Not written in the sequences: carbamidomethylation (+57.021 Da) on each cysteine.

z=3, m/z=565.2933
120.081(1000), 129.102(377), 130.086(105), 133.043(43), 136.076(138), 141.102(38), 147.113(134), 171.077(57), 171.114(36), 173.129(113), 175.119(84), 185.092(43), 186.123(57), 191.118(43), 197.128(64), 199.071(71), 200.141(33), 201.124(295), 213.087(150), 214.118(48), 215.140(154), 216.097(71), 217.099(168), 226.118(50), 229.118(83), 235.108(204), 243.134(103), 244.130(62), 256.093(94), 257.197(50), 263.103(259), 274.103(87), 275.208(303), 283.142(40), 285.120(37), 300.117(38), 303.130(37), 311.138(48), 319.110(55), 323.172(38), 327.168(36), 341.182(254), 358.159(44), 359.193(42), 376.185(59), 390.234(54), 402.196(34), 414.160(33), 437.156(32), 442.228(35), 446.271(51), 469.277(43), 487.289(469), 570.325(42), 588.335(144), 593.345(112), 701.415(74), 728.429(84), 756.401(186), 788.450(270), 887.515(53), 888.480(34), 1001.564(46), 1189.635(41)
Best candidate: FDIESTNVSLTPDKK (confidence 99%)
Modified residues: none
Elemental formula: C74H120N18O27
Theoretical neutral mass: 1692.8570 Da
Error: +0.6 ppm
Bond coverage: 12 of 14
Taxon: Proteus mirabilis
Fragment assignments:
y(1)+ 147.11
y(2)+ 275.21
y(3)+ 390.23
y(4)+ 487.29
y(5)+ 588.34
y(6)+ 701.42
y(7)+ 788.45
y(8)+ 887.52
y(9)+ 1001.56
y(11)+ 1189.64
b(2)+ 263.10
b(3)+ 376.19
y(1)-H2O+ 129.10
y(1)-NH3+ 130.09
y(2)-H2O+ 257.20
y(4)-H2O+ 469.28
y(5)-H2O+ 570.33
a(2)+ 235.11
int SL-CO 173.13
int PD-CO 185.09
int NV-CO 186.12
int LT-H2O 197.13
int SL 201.12
int PD 213.09
int NV 214.12
int LT 215.14
int TN 216.10
int DI 229.12
int IE 243.13
int DK 244.13
int STN-H2O 285.12
int STN 303.13
int PDK 341.18
int DIE 358.16
int STNV 402.20
int TPDK 442.23
F immonium 120.08

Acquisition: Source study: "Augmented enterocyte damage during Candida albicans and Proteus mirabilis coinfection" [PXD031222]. Species listed for the study: Candida albicans and Proteus mirabilis HI4320. Sample details: strain: HI4320; medium: KBM cell culture medium; treatment: none (unconditioned medium); time: 5 h. Proteins were proteolysed with trypsin. Run on Q Exactive HF.